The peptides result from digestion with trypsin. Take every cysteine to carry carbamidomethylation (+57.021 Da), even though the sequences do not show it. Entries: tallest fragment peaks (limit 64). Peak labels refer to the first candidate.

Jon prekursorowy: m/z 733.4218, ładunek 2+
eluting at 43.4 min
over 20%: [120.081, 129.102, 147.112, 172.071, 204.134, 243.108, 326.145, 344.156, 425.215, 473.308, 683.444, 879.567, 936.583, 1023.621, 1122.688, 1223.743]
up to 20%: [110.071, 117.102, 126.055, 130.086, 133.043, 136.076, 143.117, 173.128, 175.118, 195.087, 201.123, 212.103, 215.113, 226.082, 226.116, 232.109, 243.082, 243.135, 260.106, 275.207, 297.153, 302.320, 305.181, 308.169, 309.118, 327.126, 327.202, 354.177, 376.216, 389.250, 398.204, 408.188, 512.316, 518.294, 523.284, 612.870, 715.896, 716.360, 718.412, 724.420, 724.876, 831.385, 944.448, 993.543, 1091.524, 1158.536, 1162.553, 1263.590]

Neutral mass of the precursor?
1464.829 Da, from (m/z − 1.00728) × 2.

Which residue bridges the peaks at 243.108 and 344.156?
The separation is 101.048, consistent with threonine (T) at residue mass 101.048.

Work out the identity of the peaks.
y1 at 147.112 | y2 at 275.207 | y4 at 473.308 | y6 at 683.444 | y8 at 879.567 | y9 at 936.583 | y10 at 1023.621 | y10++ at 512.316 | y11 at 1122.688 | y12 at 1223.743 | b2 at 172.071 | b3 at 243.108 | b4 at 344.156 | b11 at 993.543 | y1-H2O at 129.102 | y1-NH3 at 130.086 | b3-NH3 at 226.082 | b4-H2O at 326.145 | b4-NH3 at 327.126 | b5-H2O at 425.215 | a3 at 215.113 | precursor-H2O++ at 724.420 | int. TV-CO at 173.128 | int. TV at 201.123 | int. PTK at 327.202

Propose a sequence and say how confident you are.
NGATVSGPVPLPTKK
How sure: 0.99